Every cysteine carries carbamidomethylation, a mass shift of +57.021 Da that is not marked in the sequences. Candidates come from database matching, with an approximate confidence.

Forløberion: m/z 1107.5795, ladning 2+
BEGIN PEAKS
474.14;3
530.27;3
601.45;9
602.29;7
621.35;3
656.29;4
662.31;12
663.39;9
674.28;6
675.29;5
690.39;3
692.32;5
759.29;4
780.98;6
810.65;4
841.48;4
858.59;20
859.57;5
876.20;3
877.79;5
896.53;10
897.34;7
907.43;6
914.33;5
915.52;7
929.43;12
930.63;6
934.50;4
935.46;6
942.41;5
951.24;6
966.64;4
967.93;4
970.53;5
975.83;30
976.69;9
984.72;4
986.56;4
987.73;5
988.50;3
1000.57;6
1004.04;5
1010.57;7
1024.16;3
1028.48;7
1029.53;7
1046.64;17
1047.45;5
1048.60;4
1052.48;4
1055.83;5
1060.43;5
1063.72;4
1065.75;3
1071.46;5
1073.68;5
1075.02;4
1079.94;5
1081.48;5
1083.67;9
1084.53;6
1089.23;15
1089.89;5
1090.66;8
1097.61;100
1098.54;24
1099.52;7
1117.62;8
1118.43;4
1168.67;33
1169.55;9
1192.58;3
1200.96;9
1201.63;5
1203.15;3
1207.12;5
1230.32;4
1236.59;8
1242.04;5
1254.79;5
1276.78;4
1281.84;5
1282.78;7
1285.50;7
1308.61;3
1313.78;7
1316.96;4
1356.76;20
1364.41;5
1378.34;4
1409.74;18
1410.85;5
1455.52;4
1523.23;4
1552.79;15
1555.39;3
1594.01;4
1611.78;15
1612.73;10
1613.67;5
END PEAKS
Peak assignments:
ion	m/z
y5	662.31
y7 +PV	858.59
y8 +A	929.43
y9 +A	1000.57
y10 +P	1097.61
y11 +A	1168.67
y12 +L	1281.84
y13 +Q	1409.74
y15 +AI	1594.01
b5	621.35
b6 +A	692.32
b9 +IQL	1046.64
b10 +A	1117.62
b13 +PAA	1356.76
b15 +PV	1552.79
y7-NH3	841.48
b6-H2O	674.28
b8-H2O	915.52
b9-H2O	1028.48
b9-NH3	1029.53
y7 iso1	859.57
y8 iso1	930.63
b9 iso1	1047.45
b10 iso1	1118.43
y11 iso1	1169.55
y13 iso1	1410.85
Top hit: EDFTQAIQLAPAAPVPYLNR
Estimated probability: 99%
Mods: none
Matched intensity: 43%
Cleavages seen: 10 of 19
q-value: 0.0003
From protein: Tetratricopeptide repeat protein (KP509_03G050100, A0A8T2UZV5)
Taxon: Ceratopteris richardii
Order taken from the database: E1-Q5, P14-V15, P16-R20

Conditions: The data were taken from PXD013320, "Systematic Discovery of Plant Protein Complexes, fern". The specimen is from Ceratopteris richardii. Digest: trypsin. Instrument used: Orbitrap Fusion. Fragments were measured at unit resolution, so match them within 0.5 m/z.